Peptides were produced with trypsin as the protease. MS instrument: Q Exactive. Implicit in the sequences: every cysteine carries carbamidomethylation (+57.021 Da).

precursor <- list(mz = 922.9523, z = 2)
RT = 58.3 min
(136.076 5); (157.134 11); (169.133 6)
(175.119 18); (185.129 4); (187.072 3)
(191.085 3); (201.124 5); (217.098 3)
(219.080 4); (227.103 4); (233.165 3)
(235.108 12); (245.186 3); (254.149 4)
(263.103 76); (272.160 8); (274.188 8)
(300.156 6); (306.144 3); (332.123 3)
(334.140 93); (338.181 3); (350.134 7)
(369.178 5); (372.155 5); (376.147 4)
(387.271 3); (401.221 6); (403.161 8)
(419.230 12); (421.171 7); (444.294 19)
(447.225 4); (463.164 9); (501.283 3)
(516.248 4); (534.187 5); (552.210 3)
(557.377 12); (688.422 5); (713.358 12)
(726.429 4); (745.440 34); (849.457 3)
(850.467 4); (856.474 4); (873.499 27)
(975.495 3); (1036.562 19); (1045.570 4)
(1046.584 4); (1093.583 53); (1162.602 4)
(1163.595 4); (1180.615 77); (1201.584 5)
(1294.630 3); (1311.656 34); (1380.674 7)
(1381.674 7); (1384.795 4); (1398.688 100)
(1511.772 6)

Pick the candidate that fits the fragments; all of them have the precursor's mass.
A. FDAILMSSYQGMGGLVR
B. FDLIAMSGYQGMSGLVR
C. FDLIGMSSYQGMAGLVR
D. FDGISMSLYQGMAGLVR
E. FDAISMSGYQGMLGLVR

Option: E; peptide: FDAISMSGYQGMLGLVR. Matching b and y ions: 9 for A, 5 for B, 5 for C, 5 for D and 17 for E.

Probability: 0.99
Fragment assignments: y1 (175.119); y2 (274.188); y3 (387.271); y4 (444.294); y5 (557.377); y6 (688.422); y7 (745.440); y8 (873.499); y9 (1036.562); y10 (1093.583); y11 (1180.615); y12 (1311.656); y13 (1398.688); y14 (1511.772); b2 (263.103); b3 (334.140); b4 (447.225); y8-NH3 (856.474); y11-H2O (1162.602); y11-NH3 (1163.595); y12-NH3 (1294.630); y13-H2O (1380.674); y13-NH3 (1381.674); b5-H2O (516.248); a2 (235.108); a3 (306.144); a4 (419.230); int. AI-CO (157.134); int. AI (185.129); int. DA (187.072); int. SM-CO (191.085); int. IS (201.124); int. SM (219.080); int. AIS-H2O (254.149); int. AIS (272.160); int. DAI (300.156); immonium Y (136.076)